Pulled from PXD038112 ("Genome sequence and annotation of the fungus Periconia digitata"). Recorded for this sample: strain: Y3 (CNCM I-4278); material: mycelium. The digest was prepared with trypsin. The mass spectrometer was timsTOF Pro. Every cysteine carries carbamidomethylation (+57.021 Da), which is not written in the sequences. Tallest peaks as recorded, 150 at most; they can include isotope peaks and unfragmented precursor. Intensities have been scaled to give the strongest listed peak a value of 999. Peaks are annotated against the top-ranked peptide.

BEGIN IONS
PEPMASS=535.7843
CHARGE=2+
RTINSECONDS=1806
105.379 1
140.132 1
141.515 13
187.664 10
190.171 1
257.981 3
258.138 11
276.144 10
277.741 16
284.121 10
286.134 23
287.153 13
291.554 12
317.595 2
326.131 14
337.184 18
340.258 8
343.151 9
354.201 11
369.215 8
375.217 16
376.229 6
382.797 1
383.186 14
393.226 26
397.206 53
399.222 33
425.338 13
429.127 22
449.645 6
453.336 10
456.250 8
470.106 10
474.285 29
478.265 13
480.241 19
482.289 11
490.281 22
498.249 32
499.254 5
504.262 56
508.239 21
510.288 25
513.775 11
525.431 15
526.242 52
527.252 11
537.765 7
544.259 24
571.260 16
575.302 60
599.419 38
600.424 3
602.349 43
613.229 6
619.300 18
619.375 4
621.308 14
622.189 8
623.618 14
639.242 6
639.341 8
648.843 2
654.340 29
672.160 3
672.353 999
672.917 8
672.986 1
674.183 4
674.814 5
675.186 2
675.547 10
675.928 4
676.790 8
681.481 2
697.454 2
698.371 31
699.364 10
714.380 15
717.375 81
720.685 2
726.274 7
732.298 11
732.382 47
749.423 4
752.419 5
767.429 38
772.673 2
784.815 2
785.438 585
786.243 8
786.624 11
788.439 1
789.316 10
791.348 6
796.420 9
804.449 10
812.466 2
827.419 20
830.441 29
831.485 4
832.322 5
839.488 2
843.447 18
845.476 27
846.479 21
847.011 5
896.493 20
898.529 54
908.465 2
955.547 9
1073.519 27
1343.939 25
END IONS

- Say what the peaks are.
  y4+	504.262
y5+	575.302
y6+	672.353
y7+	785.438
y7++	393.226
y8+	898.529
y9+	955.547
b4+	399.222
y6-H2O+	654.340
y7-H2O+	767.429
b5-H2O+	478.265
int(PAD)	284.121
int(LPAD)	397.206

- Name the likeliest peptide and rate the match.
  DGILPADLEK, confident

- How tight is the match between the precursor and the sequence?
  With a calculated m/z of 535.7900, the error comes to -10.7 ppm.